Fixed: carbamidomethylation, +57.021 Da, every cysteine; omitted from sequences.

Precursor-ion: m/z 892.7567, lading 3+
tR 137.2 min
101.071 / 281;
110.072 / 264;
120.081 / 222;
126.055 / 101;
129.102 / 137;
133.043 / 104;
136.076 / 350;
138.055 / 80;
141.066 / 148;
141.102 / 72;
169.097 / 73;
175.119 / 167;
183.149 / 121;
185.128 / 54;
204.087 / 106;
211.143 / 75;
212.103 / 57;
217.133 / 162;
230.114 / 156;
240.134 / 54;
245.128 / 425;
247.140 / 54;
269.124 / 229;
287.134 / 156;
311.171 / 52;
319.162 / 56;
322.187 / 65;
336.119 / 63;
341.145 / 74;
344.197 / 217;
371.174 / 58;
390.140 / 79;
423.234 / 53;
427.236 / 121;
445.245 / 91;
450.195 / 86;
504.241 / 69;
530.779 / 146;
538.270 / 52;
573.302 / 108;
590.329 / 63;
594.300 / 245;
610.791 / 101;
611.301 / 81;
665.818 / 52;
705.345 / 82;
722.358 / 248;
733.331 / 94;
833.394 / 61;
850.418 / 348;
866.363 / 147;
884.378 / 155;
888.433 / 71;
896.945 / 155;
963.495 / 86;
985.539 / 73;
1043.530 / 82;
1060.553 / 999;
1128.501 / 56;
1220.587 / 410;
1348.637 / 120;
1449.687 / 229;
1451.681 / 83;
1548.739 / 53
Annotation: 101.071 = Imm-Q, 120.081 = Imm-F, 133.043 = Imm-C(cam), 136.076 = Imm-Y, 141.066 = b2-H2O, 175.119 = y1, 183.149 = internal PI-CO, 211.143 = internal PI, 212.103 = internal TQ-H2O, 217.133 = internal PF-CO, 230.114 = internal TQ, 245.128 = internal PF, 269.124 = b3-H2O, 287.134 = b3, 322.187 = y2, 336.119 = internal YDG, 344.197 = internal VPF, 371.174 = internal CPI, 423.234 = y3, 445.245 = internal PFVT, 450.195 = b4, 530.779 = y9++, 573.302 = internal PFVTQ, 594.300 = y5, 610.791 = y10++, 665.818 = y11-H2O++, 722.358 = y6, 733.331 = internal PFVTQC, 833.394 = y7-NH3, 850.418 = y7, 866.363 = b8-H2O, 884.378 = b8, 888.433 = y15-NH3++, 896.945 = y15++, 963.495 = y8, 1043.530 = y9-NH3, 1060.553 = y9, 1128.501 = b10, 1220.587 = y10, 1348.637 = y11, 1449.687 = y12, 1548.739 = y13
Possible peptides:
1. GTQYYDGVPFVTQCPIQQGNTFR - 0.99
PTMs: only the fixed ones | Formula: C119H174N32O37S | Error: +1.7 ppm | Bonds covered: 15 of 22 | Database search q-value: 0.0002 | Measured neutral mass: 2675.248 Da

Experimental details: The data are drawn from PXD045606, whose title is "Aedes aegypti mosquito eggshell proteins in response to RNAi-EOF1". Source organism: Aedes aegypti aegypti. The sample: material: eggshell from mature ovarian follicles; extract: 6 M guanidine hydrochloride extraction, gel band; time: 4 days after blood meal. Proteins were cut into peptides with trypsin. Instrument: Q Exactive Plus.